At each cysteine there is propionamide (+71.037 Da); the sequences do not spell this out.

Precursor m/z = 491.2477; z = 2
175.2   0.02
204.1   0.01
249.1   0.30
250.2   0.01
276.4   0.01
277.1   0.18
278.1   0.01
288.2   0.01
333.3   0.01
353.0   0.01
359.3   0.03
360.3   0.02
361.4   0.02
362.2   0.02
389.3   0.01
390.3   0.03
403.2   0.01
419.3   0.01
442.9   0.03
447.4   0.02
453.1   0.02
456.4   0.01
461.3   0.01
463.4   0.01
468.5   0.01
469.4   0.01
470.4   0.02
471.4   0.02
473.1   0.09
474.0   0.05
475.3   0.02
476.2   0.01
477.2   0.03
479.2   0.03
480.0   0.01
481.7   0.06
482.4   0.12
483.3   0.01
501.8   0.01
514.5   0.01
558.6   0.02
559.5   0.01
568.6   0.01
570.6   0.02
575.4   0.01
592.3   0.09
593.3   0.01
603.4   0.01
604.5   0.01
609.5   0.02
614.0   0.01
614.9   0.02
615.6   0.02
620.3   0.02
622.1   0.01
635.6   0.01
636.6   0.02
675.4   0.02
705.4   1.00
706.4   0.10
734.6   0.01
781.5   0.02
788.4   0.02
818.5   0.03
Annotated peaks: y5 (477.2); y6 (592.3); y7 (705.4); y8 (818.5); b2 (277.1); b3 (390.3); a2 (249.1); parent-H2O++ (482.4); y6 iso1 (593.3); y7 iso1 (706.4)
Possible sequences:
* YILDDSGAK: 98%
Mods: none; Calculated monoisotopic mass: 980.4815 Da; Precursor error: -0.6 ppm; Matched intensity: 65%

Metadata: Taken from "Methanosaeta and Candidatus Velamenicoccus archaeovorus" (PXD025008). Recorded for this sample: run type: fraction series; organism: Methanosaeta and Candidatus Velamenicoccus archaeovorus (enrichment culture); material: cells; medium: methanogenic medium with limonene as carbon source; extract: 10 000 S pellet (10kS cells); fraction: gel slice 02. Digest: trypsin. Instrument and fragmentation method: LTQ Orbitrap Velos, CID. Fragment tolerance: 0.5 m/z.